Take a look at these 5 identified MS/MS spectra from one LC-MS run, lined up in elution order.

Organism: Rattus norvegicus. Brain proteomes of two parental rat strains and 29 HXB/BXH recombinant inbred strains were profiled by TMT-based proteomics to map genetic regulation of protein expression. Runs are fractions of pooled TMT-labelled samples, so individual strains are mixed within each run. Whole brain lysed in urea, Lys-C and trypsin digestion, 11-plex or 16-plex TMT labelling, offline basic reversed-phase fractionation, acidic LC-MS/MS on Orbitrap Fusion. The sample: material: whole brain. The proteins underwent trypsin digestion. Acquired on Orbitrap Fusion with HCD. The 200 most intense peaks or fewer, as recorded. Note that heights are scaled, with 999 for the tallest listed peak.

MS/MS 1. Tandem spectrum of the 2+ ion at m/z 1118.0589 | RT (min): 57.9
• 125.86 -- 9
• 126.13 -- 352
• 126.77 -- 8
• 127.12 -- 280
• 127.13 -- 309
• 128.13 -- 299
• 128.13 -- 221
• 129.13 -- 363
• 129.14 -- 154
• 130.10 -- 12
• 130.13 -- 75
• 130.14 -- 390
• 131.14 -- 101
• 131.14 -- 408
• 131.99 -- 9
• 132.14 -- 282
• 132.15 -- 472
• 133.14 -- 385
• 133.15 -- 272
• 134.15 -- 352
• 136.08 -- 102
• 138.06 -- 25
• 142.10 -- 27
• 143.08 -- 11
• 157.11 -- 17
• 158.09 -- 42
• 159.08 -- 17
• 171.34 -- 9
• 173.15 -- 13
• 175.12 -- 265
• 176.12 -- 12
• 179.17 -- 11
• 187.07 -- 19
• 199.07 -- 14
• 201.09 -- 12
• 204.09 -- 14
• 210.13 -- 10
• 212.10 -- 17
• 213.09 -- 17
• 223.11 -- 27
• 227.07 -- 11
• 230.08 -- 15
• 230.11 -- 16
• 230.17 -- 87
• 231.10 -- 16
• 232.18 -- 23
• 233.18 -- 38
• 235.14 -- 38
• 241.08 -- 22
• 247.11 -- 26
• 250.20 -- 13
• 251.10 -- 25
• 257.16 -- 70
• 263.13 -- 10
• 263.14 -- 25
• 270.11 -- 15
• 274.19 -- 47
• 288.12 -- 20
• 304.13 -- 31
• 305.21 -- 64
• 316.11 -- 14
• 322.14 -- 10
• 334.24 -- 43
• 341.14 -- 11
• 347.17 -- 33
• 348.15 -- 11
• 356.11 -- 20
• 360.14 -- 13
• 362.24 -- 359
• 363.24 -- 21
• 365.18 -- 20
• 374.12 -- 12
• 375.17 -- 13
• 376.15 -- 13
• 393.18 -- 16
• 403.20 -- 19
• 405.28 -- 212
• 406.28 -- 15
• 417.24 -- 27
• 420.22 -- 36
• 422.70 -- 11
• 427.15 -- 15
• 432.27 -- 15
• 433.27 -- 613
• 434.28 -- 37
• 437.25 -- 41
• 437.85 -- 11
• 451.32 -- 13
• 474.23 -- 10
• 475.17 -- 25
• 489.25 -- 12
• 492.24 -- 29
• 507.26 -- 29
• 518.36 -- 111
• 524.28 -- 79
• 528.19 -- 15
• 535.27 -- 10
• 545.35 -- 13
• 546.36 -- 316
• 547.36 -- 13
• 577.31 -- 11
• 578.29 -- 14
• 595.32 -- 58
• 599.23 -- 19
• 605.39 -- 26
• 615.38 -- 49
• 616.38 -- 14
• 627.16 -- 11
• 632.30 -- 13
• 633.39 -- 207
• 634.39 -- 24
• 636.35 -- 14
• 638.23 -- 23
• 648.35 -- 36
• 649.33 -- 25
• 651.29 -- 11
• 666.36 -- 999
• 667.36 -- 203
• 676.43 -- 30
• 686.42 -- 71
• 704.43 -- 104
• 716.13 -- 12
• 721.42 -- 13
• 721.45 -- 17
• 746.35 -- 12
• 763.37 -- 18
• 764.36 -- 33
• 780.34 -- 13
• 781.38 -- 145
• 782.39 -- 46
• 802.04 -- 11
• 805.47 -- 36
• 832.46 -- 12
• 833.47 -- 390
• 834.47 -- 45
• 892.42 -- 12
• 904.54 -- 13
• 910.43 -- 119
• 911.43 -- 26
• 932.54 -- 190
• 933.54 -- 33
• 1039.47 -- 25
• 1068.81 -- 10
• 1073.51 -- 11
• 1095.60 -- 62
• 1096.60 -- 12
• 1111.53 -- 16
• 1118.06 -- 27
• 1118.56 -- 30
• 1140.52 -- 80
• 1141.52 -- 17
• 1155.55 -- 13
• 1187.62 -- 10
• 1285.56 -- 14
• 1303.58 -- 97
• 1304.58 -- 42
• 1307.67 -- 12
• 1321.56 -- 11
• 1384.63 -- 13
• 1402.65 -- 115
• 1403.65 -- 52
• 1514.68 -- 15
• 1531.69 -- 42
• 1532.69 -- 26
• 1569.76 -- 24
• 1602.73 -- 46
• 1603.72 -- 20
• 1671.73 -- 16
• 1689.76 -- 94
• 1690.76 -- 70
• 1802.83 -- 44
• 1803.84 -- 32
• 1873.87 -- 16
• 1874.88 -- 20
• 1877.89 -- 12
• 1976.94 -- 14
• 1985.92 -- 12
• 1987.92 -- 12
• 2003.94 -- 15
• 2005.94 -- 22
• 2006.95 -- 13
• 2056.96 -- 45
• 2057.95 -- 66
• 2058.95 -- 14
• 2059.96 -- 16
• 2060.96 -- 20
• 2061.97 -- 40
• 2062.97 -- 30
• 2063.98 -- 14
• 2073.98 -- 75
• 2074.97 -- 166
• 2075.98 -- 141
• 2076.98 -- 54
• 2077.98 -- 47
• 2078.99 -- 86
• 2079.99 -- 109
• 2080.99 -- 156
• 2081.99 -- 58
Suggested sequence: (+304.21)-GAISAEVYTEEDAASYVR
Assignment confidence: 0.99
Lower-ranked matches: -
From protein: cAMP-dependent protein kinase type I-alpha regulatory subunit (Prkar1a, P09456)
Order taken from the database: none
Peaks accounted for:
reporter ion: 126.13
reporter ion: 127.12
reporter ion: 127.13
reporter ion: 128.13
reporter ion: 128.13
reporter ion: 129.13
reporter ion: 129.14
reporter ion: 130.13
reporter ion: 130.14
reporter ion: 131.14
reporter ion: 131.14
reporter ion: 132.14
reporter ion: 132.15
reporter ion: 133.14
reporter ion: 133.15
reporter ion: 134.15
immonium Y: 136.08
internal-AA: 143.08
y(1)-H2O: 157.11
y(1)-NH3: 158.09
internal-SA: 159.08
y(1): 175.12
y(1) 13C: 176.12
internal-DA: 187.07
internal-AE: 201.09
internal-AAS-H2O: 212.10
internal-TE-H2O: 213.09
internal-SY-CO: 223.11
internal-AAS: 230.11
internal-TE: 231.10
internal-VY-CO: 235.14
internal-SY: 251.10
y(2)-NH3: 257.16
internal-VY: 263.14
internal-SAE-H2O: 270.11
y(2): 274.19
internal-SAE: 288.12
internal-ASY-H2O: 304.13
tag ion: 305.21
internal-EDA: 316.11
internal-ASY: 322.14
a(1): 334.24
internal-EED-H2O: 356.11
internal-TEE: 360.14
b(1): 362.24
b(1) 13C: 363.24
internal-EED: 374.12
internal-AASY: 393.18
a(2): 405.28
a(2) 13C: 406.28
y(3)-NH3: 420.22
b(2): 433.27
b(2) 13C: 434.28
y(3): 437.25
internal-TEED: 475.17
y(4)-NH3: 507.26
a(3): 518.36
y(4): 524.28
b(3): 546.36
b(3) 13C: 547.36
y(5)-H2O: 577.31
y(5)-NH3: 578.29
y(5): 595.32
a(4): 605.39
b(4)-H2O: 615.38
b(4)-H2O 13C: 616.38
b(4): 633.39
b(4) 13C: 634.39
y(6)-H2O: 648.35
y(6)-NH3: 649.33
y(6): 666.36
y(6) 13C: 667.36
a(5): 676.43
b(5)-H2O: 686.42
b(5): 704.43
y(7)-H2O: 763.37
y(7)-NH3: 764.36
y(7): 781.38
y(7) 13C: 782.39
a(6): 805.47
b(6): 833.47
b(6) 13C: 834.47
y(8)-H2O: 892.42
a(7): 904.54
y(8): 910.43
y(8) 13C: 911.43
b(7): 932.54
b(7) 13C: 933.54
y(9): 1039.47
b(8): 1095.60
b(8) 13C: 1096.60
prec(2+): 1118.06
prec(2+) 13C: 1118.56
y(10): 1140.52
y(10) 13C: 1141.52
y(11)-H2O: 1285.56
y(11): 1303.58
y(11) 13C: 1304.58
b(10)-H2O: 1307.67
y(12)-H2O: 1384.63
y(12): 1402.65
y(12) 13C: 1403.65
y(13): 1531.69
y(13) 13C: 1532.69
b(12): 1569.76
y(14): 1602.73
y(14) 13C: 1603.72
y(15)-H2O: 1671.73
y(15): 1689.76
y(15) 13C: 1690.76
y(16): 1802.83
y(16) 13C: 1803.84
y(17): 1873.87
y(17) 13C: 1874.88

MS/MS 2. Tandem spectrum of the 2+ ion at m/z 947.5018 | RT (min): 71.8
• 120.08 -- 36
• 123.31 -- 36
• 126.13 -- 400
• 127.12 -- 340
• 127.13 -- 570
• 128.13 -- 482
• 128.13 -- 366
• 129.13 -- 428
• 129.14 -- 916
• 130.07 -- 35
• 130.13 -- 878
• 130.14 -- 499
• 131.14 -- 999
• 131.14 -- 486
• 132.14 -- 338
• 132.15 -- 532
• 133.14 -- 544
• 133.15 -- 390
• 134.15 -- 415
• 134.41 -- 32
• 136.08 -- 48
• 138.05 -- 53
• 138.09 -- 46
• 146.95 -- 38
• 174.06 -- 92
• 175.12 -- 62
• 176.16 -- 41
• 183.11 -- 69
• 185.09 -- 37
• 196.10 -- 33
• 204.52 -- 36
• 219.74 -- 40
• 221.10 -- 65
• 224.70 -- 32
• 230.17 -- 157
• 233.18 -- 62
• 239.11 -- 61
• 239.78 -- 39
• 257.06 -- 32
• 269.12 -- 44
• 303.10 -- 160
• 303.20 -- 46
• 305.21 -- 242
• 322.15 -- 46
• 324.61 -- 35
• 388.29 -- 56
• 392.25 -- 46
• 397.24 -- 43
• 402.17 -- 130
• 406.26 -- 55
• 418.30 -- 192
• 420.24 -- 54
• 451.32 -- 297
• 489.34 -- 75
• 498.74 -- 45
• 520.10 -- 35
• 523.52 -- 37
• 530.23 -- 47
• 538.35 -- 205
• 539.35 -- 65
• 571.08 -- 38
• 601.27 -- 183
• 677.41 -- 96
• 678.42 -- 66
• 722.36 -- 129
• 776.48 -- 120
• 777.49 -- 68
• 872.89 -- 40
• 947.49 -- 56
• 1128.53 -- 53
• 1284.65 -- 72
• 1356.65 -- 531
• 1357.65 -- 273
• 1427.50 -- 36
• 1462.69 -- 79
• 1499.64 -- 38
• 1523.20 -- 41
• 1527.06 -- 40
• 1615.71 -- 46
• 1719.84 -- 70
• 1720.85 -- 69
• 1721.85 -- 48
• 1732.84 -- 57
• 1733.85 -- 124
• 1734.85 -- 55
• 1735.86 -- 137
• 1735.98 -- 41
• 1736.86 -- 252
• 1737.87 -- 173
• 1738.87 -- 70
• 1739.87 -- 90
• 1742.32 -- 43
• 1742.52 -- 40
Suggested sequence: (+42.01)-MEVQALREELDSK(+304.21)
Assignment confidence: 0.99
Lower-ranked matches: -
From protein: Vacuolar ATPase assembly protein VMA22 (Ccdc115, F7FFC1)
Order taken from the database: L6-E9, L10-D11
Peaks accounted for:
reporter ion: 126.13
reporter ion: 127.12
reporter ion: 127.13
reporter ion: 128.13
reporter ion: 128.13
reporter ion: 129.13
reporter ion: 129.14
reporter ion: 130.13
reporter ion: 130.14
reporter ion: 131.14
reporter ion: 131.14
reporter ion: 132.14
reporter ion: 132.15
reporter ion: 133.14
reporter ion: 133.15
reporter ion: 134.15
b(1): 174.06
b(2): 303.10
tag ion: 305.21
b(3): 402.17
y(1): 451.32
b(4): 530.23
y(2): 538.35
y(2) 13C: 539.35
b(5): 601.27
prec(2+): 947.49
b(9): 1128.53
b(11): 1356.65
b(11) 13C: 1357.65

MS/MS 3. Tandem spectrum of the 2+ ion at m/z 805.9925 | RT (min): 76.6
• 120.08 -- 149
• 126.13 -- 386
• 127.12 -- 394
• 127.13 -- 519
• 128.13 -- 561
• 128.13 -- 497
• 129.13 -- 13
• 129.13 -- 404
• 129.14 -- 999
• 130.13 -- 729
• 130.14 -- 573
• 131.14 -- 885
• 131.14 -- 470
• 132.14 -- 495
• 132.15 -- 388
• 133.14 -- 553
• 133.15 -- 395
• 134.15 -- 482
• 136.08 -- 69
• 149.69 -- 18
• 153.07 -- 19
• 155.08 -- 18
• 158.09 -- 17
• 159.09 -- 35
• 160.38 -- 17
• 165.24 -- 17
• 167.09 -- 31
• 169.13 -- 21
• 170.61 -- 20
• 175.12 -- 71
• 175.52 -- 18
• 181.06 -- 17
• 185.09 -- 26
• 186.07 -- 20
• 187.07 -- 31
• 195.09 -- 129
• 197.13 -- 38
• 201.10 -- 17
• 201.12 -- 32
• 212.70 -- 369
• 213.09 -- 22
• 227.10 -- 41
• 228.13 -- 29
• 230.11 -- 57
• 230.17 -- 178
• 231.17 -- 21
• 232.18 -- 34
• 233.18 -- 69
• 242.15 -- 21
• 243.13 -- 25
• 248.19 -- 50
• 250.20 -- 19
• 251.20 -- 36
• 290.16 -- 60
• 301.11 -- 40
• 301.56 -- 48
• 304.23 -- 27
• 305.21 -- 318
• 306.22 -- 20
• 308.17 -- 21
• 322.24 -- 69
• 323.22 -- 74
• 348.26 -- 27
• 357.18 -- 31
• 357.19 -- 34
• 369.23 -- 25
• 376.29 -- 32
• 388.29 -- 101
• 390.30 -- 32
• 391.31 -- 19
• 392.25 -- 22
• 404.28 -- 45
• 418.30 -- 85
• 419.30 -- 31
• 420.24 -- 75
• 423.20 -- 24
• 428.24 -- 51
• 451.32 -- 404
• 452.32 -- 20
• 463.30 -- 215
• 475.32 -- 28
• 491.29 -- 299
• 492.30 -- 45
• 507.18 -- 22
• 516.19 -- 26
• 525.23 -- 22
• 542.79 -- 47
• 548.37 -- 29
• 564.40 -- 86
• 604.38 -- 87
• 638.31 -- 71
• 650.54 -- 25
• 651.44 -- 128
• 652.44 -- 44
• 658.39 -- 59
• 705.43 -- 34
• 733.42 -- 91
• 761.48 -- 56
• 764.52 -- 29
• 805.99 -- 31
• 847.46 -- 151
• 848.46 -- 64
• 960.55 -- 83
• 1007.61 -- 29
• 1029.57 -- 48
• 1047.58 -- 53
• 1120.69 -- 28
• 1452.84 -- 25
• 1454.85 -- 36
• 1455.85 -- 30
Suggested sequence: (+304.21)-WLENISLK(+304.21)
Assignment confidence: 0.99
Lower-ranked matches: -
From protein: Dimethyladenosine transferase 1, mitochondrial (Tfb1m, Q811P6)
Order taken from the database: none
Peaks accounted for:
reporter ion: 126.13
reporter ion: 127.12
reporter ion: 127.13
reporter ion: 128.13
reporter ion: 128.13
reporter ion: 129.13
reporter ion: 129.13
reporter ion: 129.14
reporter ion: 130.13
reporter ion: 130.14
reporter ion: 131.14
reporter ion: 131.14
reporter ion: 132.14
reporter ion: 132.15
reporter ion: 133.14
reporter ion: 133.15
reporter ion: 134.15
immonium W: 159.09
tag ion: 305.21
tag ion 13C: 306.22
internal-LEN: 357.18
y(1): 451.32
y(1) 13C: 452.32
a(1): 463.30
b(1): 491.29
b(1) 13C: 492.30
y(2): 564.40
b(2): 604.38
y(3): 651.44
y(3) 13C: 652.44
a(3): 705.43
b(3): 733.42
y(4): 764.52
prec(2+): 805.99
b(4): 847.46
b(4) 13C: 848.46
b(5): 960.55
y(6): 1007.61
b(6)-H2O: 1029.57
b(6): 1047.58
y(7): 1120.69

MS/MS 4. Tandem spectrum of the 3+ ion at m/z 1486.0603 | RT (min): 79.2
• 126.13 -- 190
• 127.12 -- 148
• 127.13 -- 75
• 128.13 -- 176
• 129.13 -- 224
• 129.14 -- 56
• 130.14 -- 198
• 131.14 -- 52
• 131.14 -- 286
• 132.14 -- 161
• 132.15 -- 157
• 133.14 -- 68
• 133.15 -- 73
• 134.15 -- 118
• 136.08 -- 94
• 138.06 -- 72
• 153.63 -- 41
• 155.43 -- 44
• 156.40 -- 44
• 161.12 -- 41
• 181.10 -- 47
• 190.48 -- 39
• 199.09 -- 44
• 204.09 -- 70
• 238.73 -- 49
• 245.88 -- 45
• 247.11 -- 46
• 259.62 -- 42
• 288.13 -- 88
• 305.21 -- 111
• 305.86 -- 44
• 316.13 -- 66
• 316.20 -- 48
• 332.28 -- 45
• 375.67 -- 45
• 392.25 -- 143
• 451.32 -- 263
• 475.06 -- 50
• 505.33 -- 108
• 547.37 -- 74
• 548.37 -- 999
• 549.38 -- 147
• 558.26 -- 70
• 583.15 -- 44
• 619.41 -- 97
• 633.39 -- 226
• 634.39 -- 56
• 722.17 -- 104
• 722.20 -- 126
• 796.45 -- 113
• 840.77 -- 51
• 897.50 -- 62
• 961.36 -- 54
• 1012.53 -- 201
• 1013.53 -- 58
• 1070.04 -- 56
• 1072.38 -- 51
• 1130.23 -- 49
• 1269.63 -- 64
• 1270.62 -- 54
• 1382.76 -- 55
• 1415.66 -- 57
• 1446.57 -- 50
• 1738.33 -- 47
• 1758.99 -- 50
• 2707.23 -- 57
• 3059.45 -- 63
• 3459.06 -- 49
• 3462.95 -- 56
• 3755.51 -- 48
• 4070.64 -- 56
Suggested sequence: (+304.21)-SIQYTDAGEYIC(+57.02)TASNTIGQDSQSM(+15.99)YLEVQYAPK(+304.21)
Assignment confidence: 0.90
Lower-ranked matches: -
From protein: Neural cell adhesion molecule 1 (Ncam1, P13596)
Order taken from the database: A7-E9, Y10-Y31
Peaks accounted for:
reporter ion: 126.13
reporter ion: 127.12
reporter ion: 127.13
reporter ion: 128.13
reporter ion: 129.13
reporter ion: 129.14
reporter ion: 130.14
reporter ion: 131.14
reporter ion: 131.14
reporter ion: 132.14
reporter ion: 132.15
reporter ion: 133.14
reporter ion: 133.15
reporter ion: 134.15
immonium Y: 136.08
tag ion: 305.21
b(1): 392.25
y(1): 451.32
b(2): 505.33
y(2): 548.37
y(2) 13C: 549.38
y(3): 619.41
b(3): 633.39
b(3) 13C: 634.39
b(4): 796.45
b(5): 897.50
b(6): 1012.53
b(6) 13C: 1013.53
b(9): 1269.63
b(10)-NH3: 1415.66

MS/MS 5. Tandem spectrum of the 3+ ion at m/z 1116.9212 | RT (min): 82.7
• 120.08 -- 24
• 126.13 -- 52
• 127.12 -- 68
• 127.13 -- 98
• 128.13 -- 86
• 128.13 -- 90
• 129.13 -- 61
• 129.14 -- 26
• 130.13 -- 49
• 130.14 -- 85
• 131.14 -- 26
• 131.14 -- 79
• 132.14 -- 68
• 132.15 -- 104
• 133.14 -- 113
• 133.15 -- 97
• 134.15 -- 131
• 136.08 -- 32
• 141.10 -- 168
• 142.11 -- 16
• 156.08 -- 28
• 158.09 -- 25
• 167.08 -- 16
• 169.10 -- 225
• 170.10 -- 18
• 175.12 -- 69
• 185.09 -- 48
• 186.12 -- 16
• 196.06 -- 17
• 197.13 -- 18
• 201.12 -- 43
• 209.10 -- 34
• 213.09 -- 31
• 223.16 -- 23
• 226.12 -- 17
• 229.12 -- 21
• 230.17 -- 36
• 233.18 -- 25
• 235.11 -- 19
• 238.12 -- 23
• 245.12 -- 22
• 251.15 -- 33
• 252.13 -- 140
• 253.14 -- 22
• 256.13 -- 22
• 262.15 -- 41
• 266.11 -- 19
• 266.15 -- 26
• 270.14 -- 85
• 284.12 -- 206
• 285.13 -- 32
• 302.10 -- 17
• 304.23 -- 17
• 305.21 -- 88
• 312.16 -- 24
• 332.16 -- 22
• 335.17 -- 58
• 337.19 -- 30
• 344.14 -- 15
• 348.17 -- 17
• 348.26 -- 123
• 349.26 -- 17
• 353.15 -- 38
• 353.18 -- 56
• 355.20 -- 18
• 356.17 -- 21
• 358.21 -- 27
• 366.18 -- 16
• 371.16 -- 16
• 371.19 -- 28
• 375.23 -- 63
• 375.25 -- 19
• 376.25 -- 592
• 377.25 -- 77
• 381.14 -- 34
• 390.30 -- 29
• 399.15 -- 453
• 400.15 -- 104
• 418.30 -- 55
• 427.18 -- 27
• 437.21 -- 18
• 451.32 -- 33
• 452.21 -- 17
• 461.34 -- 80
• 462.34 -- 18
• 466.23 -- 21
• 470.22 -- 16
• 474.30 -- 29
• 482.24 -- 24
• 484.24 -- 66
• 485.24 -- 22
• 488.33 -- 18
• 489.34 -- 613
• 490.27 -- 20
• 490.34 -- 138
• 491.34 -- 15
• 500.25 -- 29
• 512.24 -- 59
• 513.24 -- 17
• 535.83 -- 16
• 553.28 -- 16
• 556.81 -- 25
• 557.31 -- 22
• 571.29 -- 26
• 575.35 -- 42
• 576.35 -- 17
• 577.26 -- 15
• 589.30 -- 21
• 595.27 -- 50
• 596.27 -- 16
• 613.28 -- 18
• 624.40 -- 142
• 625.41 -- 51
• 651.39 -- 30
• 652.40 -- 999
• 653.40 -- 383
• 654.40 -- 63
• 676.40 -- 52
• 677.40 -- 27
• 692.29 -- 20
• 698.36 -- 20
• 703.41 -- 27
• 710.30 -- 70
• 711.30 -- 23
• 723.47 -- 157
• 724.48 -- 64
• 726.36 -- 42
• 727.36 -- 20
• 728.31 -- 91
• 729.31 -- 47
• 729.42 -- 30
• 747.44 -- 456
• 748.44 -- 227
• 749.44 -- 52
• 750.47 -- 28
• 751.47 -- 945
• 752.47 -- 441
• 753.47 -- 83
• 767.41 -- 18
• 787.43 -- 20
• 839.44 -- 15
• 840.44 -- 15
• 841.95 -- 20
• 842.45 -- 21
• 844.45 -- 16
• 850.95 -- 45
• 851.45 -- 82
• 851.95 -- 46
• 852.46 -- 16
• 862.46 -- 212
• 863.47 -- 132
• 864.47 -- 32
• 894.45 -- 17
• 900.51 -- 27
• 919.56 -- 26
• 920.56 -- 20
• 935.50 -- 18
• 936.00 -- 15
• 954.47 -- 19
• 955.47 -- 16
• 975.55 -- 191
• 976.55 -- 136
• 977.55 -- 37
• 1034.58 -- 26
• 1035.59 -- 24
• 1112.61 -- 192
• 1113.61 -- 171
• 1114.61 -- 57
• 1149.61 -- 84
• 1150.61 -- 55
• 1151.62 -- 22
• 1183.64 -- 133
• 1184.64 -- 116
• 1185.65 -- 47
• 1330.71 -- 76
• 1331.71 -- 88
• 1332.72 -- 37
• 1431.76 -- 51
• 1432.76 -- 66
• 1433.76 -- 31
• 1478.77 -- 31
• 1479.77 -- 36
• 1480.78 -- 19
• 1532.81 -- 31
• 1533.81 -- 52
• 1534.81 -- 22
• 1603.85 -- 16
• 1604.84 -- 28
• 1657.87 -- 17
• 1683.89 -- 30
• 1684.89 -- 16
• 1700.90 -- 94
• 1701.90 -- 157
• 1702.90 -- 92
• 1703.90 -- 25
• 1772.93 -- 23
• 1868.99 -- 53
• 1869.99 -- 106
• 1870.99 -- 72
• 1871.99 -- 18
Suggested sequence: (+304.21)-AAQTQQVDLQPQAWPPPDTQVRVDTVR
Assignment confidence: 0.90
Lower-ranked matches: -
Order taken from the database: A2-Q3, Q5-A13, P15-V23, T25-V26
Peaks accounted for:
reporter ion: 126.13
reporter ion: 127.12
reporter ion: 127.13
reporter ion: 128.13
reporter ion: 128.13
reporter ion: 129.13
reporter ion: 129.14
reporter ion: 130.13
reporter ion: 130.14
reporter ion: 131.14
reporter ion: 131.14
reporter ion: 132.14
reporter ion: 132.15
reporter ion: 133.14
reporter ion: 133.15
reporter ion: 134.15
y(1)-NH3: 158.09
y(1): 175.12
tag ion: 305.21
a(1): 348.26
a(1) 13C: 349.26
y(3)-NH3: 358.21
y(3): 375.23
b(1): 376.25
b(1) 13C: 377.25
y(4): 490.27
b(3): 575.35
b(3) 13C: 576.35
b(4): 676.40
b(4) 13C: 677.40
b(5)-NH3: 787.43
b(24)-H2O(2+): 1478.77
y(13): 1479.77
y(13) 13C: 1480.78
b(13): 1683.89
b(13) 13C: 1684.89
b(14): 1869.99
b(14) 13C: 1870.99
b(14) 13C2: 1871.99